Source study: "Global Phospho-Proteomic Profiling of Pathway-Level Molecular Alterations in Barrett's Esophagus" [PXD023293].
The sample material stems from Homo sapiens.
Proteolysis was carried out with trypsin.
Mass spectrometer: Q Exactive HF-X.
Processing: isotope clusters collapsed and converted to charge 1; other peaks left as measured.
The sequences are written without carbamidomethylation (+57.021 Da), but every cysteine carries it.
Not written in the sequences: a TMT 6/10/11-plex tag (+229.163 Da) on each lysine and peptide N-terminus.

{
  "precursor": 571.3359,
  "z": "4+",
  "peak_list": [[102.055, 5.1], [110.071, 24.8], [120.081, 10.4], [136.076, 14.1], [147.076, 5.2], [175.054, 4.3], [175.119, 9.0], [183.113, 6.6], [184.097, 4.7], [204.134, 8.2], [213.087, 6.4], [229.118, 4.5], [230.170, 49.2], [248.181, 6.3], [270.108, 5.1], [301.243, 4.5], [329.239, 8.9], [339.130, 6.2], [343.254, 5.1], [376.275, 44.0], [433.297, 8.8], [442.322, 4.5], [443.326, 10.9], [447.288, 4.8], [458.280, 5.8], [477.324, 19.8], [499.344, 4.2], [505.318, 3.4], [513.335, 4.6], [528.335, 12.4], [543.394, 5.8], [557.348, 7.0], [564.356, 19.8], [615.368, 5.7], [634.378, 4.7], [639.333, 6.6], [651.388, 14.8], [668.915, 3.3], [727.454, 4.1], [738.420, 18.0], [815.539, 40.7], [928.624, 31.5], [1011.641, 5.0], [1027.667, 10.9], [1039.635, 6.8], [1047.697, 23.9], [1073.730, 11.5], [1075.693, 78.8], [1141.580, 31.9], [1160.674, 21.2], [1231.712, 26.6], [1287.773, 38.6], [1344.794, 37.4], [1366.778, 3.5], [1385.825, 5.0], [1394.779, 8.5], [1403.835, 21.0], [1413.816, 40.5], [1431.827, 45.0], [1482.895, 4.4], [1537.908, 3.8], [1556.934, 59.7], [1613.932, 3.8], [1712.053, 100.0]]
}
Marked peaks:
Imm-F 120.081
int PD 213.087
int DL 229.118
tag ion 230.170
int PDG 270.108
b_1 343.254
y_1 376.275
y_2 477.324
y_3 564.356
y_4 651.388
y_5 738.420
b_3 815.539
b_4 928.624
a_5 1047.697
b_5 1075.693
b_7 1287.773
b_8 1344.794
a_9 1403.835
b_9-H2O 1413.816
b_9 1431.827
b_11-H2O 1613.932
Plausible peptides: {"IKDLFPDGSISSSTK": "99%"}
Mass error: +0.3 ppm
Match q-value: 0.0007
Species: Homo sapiens
Measured neutral mass: 2281.314 Da